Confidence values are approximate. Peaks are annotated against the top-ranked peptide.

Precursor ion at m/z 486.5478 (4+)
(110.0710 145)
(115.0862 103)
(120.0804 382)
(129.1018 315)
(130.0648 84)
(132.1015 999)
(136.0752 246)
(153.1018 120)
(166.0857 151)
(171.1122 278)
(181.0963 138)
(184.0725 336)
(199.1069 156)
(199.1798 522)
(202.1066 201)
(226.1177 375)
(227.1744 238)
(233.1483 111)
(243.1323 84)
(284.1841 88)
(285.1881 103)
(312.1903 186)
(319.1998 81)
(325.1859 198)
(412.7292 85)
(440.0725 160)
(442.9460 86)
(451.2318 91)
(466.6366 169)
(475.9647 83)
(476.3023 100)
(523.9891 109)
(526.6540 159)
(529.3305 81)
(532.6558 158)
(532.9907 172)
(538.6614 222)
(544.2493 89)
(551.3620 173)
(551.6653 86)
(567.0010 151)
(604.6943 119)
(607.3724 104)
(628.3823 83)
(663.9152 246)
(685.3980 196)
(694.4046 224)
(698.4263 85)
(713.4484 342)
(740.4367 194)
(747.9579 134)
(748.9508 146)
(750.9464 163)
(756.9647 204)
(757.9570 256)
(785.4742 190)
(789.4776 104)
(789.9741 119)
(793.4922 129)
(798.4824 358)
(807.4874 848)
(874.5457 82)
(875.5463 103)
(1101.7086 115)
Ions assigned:
* 132.1015 = y(1)
* 233.1483 = y(2)
* 227.1744 = b(2)
* 874.5457 = b(7)
* 1101.7086 = b(9)
* 551.3620 = b(9)^2+
* 663.9152 = b(11)^2+
* 442.9460 = b(11)^3+
* 713.4484 = b(12)^2+
* 475.9647 = b(12)^3+
* 756.9647 = b(13)^2+
* 807.4874 = b(14)^2+
* 538.6614 = b(14)^3+
* 604.6943 = b(16)^3+
* 312.1903 = y(3)-18
* 628.3823 = b(5)-17
* 747.9579 = b(13)-18^2+
* 798.4824 = b(14)-18^2+
* 199.1798 = a(2)
* 171.1122 = int(TP-28)
* 181.0963 = int(TP-18)
* 199.1069 = int(TP)
* 226.1177 = int(PQ)
* 325.1859 = int(VPQ)
* 136.0752 = Y immonium
* 476.3023 = b(12)^3+ isotope
Proposed peptides:
#1 LLVRYTKKVPQVSTPTL 99%
Mods: none
Chemical formula: C90H155N23O24
Calculated monoisotopic mass: 1942.1615 Da
Precursor error: +0.3 ppm
Cleavages seen: 9 of 16
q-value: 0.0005
Order not shown by the fragments: V3-K7, K8-V9, P10-Q11

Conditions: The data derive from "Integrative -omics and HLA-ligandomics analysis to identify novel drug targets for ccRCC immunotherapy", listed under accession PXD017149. Organism(s): Homo sapiens. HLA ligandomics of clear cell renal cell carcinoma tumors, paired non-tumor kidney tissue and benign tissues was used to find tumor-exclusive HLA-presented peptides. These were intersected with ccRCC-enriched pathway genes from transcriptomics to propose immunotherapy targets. Experimental condition: material: tumor tissue; clinical group: clear cell renal cell carcinoma; extract: HLA class II peptides (Tü39 and L243 immunoprecipitation). Sample preparation did not include digestion with a protease. Fragmentation: HCD; instrument: LTQ Orbitrap.